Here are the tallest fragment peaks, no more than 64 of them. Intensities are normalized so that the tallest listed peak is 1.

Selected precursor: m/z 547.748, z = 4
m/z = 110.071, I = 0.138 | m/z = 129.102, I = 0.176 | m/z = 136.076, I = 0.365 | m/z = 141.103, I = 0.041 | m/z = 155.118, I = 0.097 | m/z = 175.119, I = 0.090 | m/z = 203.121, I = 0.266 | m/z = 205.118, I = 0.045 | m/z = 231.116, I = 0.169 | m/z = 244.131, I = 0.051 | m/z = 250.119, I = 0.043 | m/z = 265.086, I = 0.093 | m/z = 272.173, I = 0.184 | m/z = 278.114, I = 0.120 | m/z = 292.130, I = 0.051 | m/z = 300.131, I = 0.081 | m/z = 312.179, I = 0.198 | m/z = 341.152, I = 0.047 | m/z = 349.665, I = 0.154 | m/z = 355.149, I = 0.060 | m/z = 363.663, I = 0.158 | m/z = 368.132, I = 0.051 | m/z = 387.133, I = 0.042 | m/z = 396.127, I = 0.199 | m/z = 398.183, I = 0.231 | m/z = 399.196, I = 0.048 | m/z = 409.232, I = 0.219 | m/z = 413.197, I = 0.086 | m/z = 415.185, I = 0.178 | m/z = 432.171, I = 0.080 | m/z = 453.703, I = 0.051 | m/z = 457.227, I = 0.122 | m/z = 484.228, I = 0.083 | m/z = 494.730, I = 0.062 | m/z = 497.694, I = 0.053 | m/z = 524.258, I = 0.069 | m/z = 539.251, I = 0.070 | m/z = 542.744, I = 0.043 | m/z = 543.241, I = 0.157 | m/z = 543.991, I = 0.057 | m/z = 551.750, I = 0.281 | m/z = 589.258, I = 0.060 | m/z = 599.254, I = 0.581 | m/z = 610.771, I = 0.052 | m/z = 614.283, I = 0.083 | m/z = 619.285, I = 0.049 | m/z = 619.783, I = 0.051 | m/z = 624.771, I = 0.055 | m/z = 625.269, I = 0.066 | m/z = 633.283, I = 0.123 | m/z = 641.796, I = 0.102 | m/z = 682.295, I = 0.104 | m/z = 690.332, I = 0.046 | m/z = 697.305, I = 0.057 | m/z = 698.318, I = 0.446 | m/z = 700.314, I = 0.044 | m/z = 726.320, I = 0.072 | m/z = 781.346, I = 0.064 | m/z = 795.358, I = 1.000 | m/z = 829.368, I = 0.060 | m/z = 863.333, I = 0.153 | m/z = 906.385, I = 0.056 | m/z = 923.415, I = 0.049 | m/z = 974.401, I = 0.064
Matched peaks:
110.071: H immonium
136.076: Y immonium
175.119: y1
205.118: y3^2
244.131: b2
250.119: internal-YN-CO
272.173: y2
278.114: internal-YN
292.130: internal-YQ
355.149: b7-NH3^2
363.663: b7^2
387.133: internal-PC[Propionamide]D
398.183: y6^2
409.232: y3
413.197: b8^2
453.703: y7-NH3^2
494.730: b9^2
524.258: y4
542.744: b10-H2O^2
543.241: parent-H2O^4
551.750: b10^2
589.258: b6
624.771: b11-NH3^2
625.269: b11-NH3^2 iso1
633.283: b11^2
682.295: y10^2
697.305: b12^2
698.318: a7
726.320: b7
795.358: y6
906.385: y7-NH3
923.415: y7
Proposed peptide: KDGSSNHVYNYQPC[Propionamide]DHPR
Estimated probability: 75%

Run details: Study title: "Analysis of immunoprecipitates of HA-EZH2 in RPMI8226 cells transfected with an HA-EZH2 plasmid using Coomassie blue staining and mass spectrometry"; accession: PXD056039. Organism of origin: Homo sapiens. Conditions of this sample: strain: RPMI8226; material: myeloma cell line immunoprecipitate; genotype: transfected with HA-EZH2 plasmid; treatment: anti-HA immunoprecipitation (bait HA-EZH2); extract: anti-HA immunoprecipitate, SDS-PAGE gel band, trypsin digest. Proteolysis: trypsin. MS2 spectra: HCD, acquired on LTQ Orbitrap.